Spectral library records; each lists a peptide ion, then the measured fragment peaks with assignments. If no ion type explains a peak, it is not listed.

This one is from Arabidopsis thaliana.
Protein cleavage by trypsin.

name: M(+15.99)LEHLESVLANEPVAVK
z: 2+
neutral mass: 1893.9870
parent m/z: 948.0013
mass/charge	Int. (%)	assignment
147.112	21.47	y1
197.127	20.03	b2-CH4SO
223.154	4.98	int. HL-CO
244.094	8.78	int. NE
246.180	18.21	y2
251.149	12.51	int. HL
261.126	15.09	b2
267.108	11.65	int. EH
268.165	32.84	int. PVA
317.217	29.15	y3
367.233	10.05	int. PVAV
380.192	10.27	int. LEH
390.165	20.83	b3
463.228	13.45	b4-CH4SO
499.232	11.95	a4
513.338	66.89	y5
527.223	33.47	b4
576.310	21.50	b5-CH4SO
612.315	16.11	a5
640.311	30.44	b5
691.836	19.87	b12^2+
705.359	17.68	b6-CH4SO
753.420	49.12	y14^2+
756.425	23.33	y7
769.354	34.77	b6
792.387	5.21	b7-CH4SO
827.460	38.82	y8
856.388	24.01	b7
891.453	15.03	b8-CH4SO
915.999	100.00	parent-CH4SO^2+
937.446	28.71	b8-H2O
940.546	46.73	y9
955.448	40.60	b8
1039.609	12.78	y10
1068.539	38.35	b9
1126.648	37.43	y11
1139.571	37.50	b10
1255.687	78.37	y12
1318.668	27.86	b12-CH4SO
1368.775	53.61	y13
1382.658	80.76	b12
1505.831	25.22	y14
Estimated probability: 98%